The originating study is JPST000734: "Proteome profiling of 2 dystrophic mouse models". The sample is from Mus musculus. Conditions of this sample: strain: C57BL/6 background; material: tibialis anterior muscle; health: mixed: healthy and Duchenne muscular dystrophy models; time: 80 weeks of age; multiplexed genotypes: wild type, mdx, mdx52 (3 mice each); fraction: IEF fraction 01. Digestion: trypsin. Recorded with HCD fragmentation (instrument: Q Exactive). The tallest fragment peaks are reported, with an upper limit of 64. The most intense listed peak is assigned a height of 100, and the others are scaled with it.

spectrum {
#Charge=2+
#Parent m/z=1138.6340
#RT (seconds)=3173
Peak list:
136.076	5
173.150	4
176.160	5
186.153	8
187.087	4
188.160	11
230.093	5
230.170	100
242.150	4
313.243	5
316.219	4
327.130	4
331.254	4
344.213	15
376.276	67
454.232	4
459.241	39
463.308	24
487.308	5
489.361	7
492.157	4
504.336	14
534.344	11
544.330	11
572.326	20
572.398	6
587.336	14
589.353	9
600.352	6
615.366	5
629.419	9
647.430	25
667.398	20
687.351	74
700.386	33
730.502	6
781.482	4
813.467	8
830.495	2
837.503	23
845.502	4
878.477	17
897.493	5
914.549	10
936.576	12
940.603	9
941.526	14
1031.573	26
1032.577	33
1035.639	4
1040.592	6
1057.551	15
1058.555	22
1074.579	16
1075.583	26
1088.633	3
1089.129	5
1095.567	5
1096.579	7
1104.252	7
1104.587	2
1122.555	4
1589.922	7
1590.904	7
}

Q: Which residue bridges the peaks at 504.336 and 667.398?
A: Gap 163.062: tyrosine (Y), residue mass 163.063.

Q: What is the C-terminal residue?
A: Residue: lysine (K).

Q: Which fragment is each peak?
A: [(376.28, "y1+"), (504.34, "y2+"), (667.40, "y3+"), (837.50, "y5+"), (936.58, "y6+"), (1035.64, "y7+"), (1589.92, "y12+"), (344.21, "b1+"), (572.33, "b2+"), (687.35, "b3+"), (897.49, "b5+"), (487.31, "y2-NH3+"), (1122.56, "b7-H2O+"), (316.22, "a1+"), (544.33, "a2+"), (454.23, "internal PLNE"), (136.08, "Y immonium"), (230.17, "intact tag")]

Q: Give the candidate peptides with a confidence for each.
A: [+229.1629]-NK[+100.0160]DPLNETVVGLYQK[+229.1629], probability 90%

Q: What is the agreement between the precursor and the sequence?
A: From the calculated m/z, 1138.6306, an error of +3.0 ppm follows.